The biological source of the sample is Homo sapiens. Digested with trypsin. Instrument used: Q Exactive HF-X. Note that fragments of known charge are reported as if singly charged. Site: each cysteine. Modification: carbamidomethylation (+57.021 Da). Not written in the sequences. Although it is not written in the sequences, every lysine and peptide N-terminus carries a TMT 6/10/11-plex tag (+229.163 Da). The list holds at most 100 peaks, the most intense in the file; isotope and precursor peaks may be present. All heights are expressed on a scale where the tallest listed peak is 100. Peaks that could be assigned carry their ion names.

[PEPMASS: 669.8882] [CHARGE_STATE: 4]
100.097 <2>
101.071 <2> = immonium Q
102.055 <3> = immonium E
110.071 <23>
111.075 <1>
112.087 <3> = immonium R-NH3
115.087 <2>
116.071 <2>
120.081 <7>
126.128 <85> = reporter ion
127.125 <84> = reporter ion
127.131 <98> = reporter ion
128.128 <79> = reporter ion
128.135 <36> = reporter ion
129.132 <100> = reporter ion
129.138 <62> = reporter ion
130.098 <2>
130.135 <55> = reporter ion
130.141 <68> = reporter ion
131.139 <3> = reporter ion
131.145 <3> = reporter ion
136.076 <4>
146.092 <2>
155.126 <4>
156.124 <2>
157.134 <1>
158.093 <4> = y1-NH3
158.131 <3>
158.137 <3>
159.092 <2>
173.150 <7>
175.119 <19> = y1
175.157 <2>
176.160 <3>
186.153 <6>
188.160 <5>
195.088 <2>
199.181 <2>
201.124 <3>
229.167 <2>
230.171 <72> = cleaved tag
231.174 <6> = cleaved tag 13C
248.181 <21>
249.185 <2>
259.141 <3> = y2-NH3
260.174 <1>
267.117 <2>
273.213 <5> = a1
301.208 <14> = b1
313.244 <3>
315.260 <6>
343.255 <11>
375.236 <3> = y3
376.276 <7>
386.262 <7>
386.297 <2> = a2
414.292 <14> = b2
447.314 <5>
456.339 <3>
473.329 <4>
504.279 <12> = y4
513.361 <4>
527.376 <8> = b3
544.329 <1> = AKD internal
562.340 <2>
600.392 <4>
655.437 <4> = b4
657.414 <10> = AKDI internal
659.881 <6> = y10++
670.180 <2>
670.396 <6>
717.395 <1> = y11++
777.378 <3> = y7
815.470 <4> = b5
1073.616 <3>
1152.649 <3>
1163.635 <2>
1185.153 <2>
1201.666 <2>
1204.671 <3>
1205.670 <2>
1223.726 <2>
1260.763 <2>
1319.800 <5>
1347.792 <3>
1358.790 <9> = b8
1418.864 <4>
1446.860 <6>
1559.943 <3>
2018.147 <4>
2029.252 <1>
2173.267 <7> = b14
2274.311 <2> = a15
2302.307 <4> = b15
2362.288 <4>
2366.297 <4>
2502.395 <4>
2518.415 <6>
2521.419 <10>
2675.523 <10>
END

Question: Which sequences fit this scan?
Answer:
* ALIQCAKDIAKASDEVTR	0.99

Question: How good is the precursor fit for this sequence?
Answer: theoretical_mz=669.8885; error=-0.4 ppm.

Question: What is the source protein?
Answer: Vinculin (VCL, P18206), residues 1014 to 1031.